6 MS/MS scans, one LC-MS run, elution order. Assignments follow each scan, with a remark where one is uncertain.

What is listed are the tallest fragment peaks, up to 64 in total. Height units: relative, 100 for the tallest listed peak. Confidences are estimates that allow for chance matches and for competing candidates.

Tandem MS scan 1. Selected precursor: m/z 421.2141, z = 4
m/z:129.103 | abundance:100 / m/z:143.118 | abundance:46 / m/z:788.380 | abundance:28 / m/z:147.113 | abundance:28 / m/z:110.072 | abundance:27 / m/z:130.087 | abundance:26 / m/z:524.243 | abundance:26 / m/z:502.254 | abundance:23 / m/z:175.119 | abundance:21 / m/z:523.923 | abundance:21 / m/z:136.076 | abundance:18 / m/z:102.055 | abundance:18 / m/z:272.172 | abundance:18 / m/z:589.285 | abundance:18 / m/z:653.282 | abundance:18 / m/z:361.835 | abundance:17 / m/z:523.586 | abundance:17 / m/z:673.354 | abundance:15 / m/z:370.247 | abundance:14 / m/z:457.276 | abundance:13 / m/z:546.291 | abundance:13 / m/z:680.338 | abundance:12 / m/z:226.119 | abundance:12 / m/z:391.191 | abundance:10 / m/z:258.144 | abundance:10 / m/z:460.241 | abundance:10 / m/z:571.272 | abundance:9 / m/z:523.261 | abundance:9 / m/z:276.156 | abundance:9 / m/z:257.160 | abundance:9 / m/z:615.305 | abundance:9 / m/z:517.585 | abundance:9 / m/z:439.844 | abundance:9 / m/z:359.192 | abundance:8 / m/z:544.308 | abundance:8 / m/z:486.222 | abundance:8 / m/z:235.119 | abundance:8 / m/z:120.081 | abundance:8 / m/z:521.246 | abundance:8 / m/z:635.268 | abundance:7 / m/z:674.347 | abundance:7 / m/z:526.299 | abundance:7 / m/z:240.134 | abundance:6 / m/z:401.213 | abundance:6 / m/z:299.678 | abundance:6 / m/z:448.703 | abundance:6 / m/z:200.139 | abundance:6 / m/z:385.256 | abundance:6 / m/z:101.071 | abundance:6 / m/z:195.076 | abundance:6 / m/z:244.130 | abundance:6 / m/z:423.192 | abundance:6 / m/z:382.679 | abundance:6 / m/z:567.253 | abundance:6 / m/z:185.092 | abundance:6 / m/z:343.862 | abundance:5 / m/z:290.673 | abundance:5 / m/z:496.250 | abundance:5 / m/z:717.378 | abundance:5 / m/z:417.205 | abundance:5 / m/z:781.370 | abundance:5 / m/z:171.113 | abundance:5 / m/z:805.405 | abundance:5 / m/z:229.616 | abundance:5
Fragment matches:
129.103 y1-H2O
143.118 a2
147.113 y1
130.087 y1-NH3
524.243 y4
523.923 y14+++ iso1
102.055 E immonium
589.285 y5-CH4SO
653.282 y5
523.586 y14+++
370.247 b4
391.191 y6++
258.144 y2-H2O
460.241 y4-CH4SO
276.156 y2
257.160 int(GGK(me))
359.192 y3-CH4SO
635.268 y5-H2O
448.703 y7++
200.139 a3
423.192 y3
382.679 y6-NH3++
343.862 b10+++
717.378 y6-CH4SO
781.370 y6
171.113 b2
Candidate peptides:
1. LGGK(me)LSSEDKETM(ox)EK: fair, 80%
2. none of these: speculative, 20%
Precursor neutral mass: 1680.827 Da

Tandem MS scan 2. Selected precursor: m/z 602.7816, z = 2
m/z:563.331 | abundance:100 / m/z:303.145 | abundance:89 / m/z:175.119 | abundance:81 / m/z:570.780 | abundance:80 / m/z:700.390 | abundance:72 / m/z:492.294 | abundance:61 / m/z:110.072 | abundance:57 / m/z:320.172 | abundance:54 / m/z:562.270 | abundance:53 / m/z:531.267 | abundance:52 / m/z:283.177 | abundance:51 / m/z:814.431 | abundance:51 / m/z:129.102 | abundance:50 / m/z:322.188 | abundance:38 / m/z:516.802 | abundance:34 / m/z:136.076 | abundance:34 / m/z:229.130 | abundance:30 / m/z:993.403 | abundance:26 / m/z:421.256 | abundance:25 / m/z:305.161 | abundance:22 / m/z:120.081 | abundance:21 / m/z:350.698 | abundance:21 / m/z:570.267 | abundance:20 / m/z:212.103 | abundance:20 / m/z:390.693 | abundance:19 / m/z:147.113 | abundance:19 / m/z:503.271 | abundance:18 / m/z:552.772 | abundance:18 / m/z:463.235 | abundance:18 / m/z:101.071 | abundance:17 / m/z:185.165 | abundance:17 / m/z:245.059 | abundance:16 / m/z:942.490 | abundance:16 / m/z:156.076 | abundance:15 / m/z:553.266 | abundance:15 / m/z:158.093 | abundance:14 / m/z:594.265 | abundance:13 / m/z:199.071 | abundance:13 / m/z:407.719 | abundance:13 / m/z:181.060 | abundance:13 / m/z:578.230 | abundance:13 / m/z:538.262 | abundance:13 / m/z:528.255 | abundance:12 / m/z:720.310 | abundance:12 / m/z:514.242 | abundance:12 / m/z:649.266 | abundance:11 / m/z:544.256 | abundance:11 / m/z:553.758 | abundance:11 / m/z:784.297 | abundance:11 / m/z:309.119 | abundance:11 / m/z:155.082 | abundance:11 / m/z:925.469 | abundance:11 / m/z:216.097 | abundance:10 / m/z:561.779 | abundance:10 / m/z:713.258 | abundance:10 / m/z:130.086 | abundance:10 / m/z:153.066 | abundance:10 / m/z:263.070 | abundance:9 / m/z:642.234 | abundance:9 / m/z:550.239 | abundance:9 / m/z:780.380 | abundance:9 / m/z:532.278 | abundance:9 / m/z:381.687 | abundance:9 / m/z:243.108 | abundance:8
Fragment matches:
563.331 y5
175.119 y1
570.780 p-CH4SO++
700.390 y6
492.294 y4
110.072 H immonium
814.431 y7
322.188 y2
421.256 y3
305.161 y2-NH3
120.081 F immonium
350.698 y6++
463.235 y8-NH3++
101.071 Q immonium
245.059 b2-H2O
942.490 y8
158.093 y1-NH3
594.265 p-NH3++
199.071 b2-CH4SO
407.719 y7++
578.230 b5-CH4SO
720.310 b7-CH4SO
649.266 b6-CH4SO
784.297 b7
925.469 y8-NH3
263.070 b2
642.234 b5
243.108 int(QN)
Candidate peptides:
1. (fo)-SM(ox)QNHAAVFR: good, 85%
2. none of these: speculative, 15%
Formula: C50H77N17O16S; Precursor neutral mass: 1203.549 Da

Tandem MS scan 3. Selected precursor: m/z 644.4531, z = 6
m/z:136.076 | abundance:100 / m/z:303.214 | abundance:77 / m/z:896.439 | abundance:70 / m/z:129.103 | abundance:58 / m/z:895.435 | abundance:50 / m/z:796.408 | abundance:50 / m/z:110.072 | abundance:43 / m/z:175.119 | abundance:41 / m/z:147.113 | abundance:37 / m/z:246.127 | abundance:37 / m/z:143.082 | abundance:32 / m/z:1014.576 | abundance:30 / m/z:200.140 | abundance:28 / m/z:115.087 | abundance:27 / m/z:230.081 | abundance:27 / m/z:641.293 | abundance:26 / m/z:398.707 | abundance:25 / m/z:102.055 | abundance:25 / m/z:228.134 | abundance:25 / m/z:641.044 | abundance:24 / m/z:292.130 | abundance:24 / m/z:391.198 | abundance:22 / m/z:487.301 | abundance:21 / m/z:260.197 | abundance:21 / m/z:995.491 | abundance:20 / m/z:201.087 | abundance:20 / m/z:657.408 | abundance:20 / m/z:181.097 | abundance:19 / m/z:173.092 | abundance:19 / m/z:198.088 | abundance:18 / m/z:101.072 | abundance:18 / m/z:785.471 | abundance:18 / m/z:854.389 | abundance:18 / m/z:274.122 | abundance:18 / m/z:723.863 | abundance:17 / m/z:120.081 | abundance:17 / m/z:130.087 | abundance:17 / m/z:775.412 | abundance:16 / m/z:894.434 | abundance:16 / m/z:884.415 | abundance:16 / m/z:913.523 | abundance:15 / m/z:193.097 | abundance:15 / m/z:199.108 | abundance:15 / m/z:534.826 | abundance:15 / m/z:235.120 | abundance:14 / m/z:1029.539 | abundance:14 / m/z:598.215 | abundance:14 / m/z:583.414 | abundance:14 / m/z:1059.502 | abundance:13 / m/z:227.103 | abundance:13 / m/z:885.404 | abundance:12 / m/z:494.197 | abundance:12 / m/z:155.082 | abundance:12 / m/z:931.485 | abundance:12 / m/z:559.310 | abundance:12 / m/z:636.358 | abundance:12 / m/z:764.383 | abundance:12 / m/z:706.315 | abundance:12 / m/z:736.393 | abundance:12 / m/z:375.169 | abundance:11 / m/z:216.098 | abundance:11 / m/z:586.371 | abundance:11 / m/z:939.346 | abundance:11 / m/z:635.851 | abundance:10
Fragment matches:
136.076 Y immonium
303.214 y2
796.408 y7
110.072 H immonium
175.119 y1
398.707 y7++
102.055 E immonium
198.088 int(GSA-H2O)
101.072 Q immonium
854.389 y22+++
723.863 y13++
120.081 F immonium
598.215 b5
494.197 int(PGHSD)
216.098 int(GSA)
939.346 b9-H2O
Candidate peptides:
1. YM(ox)GTESQGSAAAEPEDDSFHWTPHTSVEPGHSDKR picked at isotope +2: tentative, 60%
2. none of these: tentative, 40%
Precursor neutral mass: 3860.675 Da (M+2 peak)

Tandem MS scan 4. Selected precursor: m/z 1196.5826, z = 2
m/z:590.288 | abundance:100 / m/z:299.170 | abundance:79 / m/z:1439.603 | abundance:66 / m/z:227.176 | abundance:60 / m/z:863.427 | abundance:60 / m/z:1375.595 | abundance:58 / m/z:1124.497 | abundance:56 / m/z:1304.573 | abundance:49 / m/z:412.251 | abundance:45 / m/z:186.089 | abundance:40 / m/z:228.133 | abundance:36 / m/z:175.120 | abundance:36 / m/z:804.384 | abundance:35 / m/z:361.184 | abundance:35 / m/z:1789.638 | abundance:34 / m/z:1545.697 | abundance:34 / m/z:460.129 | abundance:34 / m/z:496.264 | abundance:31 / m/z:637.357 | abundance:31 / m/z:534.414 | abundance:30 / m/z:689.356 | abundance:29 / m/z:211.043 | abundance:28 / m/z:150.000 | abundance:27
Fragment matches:
590.288 y5
299.170 int(LAN)
1439.603 y14
227.176 b2
863.427 y8
1124.497 y11
1304.573 y13-CH4SO
412.251 b4
186.089 int(AN)
228.133 int(NL)
175.120 y1
361.184 y3
637.357 b6-NH3
689.356 y6
Candidate peptides:
1. ILANLEQGLAEDGGM(ox)SSVTQEGR picked at isotope +1: good, 90%
Formula: C97H163N29O39S; Precursor neutral mass: 2391.151 Da (M+1 peak)

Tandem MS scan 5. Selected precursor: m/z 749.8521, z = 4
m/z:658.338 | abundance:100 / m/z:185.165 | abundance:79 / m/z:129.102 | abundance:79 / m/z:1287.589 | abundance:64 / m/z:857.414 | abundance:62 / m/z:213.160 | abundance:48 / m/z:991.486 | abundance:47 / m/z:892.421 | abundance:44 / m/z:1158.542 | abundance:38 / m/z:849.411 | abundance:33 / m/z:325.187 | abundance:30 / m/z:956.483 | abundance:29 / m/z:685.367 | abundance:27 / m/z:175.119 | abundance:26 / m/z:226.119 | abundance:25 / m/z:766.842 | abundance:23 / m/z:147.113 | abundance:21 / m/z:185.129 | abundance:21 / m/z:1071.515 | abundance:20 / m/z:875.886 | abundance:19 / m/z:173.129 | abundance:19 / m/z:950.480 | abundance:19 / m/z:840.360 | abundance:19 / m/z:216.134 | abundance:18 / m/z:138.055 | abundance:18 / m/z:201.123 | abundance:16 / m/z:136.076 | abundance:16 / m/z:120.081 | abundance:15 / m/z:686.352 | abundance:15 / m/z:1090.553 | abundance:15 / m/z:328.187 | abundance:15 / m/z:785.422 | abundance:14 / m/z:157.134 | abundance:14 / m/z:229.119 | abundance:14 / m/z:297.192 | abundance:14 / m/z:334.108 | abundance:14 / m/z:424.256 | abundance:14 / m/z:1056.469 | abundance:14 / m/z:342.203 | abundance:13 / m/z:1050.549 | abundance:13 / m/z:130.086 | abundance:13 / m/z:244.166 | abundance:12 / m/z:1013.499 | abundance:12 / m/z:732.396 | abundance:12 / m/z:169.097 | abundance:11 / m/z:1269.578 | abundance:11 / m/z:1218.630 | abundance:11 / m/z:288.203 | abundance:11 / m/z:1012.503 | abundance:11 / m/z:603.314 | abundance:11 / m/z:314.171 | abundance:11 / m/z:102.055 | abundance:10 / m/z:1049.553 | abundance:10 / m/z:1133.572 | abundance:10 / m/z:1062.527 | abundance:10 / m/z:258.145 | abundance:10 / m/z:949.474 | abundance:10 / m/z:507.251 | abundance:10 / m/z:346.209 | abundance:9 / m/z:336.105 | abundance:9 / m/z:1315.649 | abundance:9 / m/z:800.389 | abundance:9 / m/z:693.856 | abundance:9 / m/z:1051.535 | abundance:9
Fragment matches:
129.102 y1-H2O
849.411 y7
147.113 y1
875.886 b15++
840.360 b14++
216.134 b2
686.352 y6-CH4SO
785.422 y7-CH4SO
130.086 y1-NH3
603.314 y5
102.055 E immonium
1133.572 y10
1062.527 y9
258.145 y2-NH3
346.209 y3
Candidate peptides:
1. SKPDKDLLM(diox)EEDDMALANVVM(ox)QEAQK: speculative, 25%
2. SKPDKDLLMEEDDM(diox)ALANVVM(ox)QEAQK: speculative, 15%
3. none of these: tentative, 60%
Too few site-determining ions to place the modification firmly.
Precursor neutral mass: 2995.379 Da

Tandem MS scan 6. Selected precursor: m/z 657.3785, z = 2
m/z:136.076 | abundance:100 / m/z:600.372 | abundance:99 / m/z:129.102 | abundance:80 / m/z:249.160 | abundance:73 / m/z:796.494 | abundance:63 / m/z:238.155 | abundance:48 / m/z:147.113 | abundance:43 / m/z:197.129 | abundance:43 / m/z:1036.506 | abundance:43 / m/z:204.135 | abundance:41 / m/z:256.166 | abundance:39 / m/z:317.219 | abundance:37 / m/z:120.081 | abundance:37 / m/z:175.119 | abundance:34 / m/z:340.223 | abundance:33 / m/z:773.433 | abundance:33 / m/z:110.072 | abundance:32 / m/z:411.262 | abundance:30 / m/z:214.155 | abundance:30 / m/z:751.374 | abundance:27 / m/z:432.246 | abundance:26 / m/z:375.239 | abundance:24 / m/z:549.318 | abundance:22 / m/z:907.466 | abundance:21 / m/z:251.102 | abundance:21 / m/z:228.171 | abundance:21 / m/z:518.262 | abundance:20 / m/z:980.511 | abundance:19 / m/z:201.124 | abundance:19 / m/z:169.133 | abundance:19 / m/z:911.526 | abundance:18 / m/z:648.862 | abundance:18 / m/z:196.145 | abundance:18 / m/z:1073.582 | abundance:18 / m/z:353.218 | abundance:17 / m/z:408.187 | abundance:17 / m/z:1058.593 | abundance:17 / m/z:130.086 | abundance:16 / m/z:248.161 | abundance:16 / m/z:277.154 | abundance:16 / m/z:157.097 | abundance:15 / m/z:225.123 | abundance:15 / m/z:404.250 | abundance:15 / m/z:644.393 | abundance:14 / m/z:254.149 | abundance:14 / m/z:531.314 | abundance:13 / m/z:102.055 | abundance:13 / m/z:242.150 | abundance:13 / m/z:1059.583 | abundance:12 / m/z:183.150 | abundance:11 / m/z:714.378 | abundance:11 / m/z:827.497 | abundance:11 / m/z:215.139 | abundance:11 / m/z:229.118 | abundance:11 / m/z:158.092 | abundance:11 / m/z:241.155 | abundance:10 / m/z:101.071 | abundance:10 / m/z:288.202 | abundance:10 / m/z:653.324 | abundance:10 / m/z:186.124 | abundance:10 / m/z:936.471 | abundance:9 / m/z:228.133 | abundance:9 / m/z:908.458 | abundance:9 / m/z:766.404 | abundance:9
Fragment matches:
600.372 y6
129.102 a1
796.494 y8
238.155 b2-H2O
147.113 y1
256.166 b2
120.081 F immonium
375.239 a3
228.171 a2
518.262 b4
911.526 y9
648.862 p-NH3++
353.218 int(VPVG)
1058.593 y10
130.086 y1-NH3
248.161 y2
404.250 y4
254.149 int(PVG)
714.378 b6
Candidate peptides:
1. K(fo)VFDPVPVGVTK: tentative, 45%
2. (fo)-KVFDPVPVGVTK: tentative, 40%
3. none of these: speculative, 15%
Too few site-determining ions to place the modification firmly.
Precursor neutral mass: 1312.742 Da

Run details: organism=Homo sapiens. Sample details: strain: VCaP; material: prostate cancer cell line. The protease here was trypsin. MS2 spectra: HCD, acquired on Q Exactive Plus.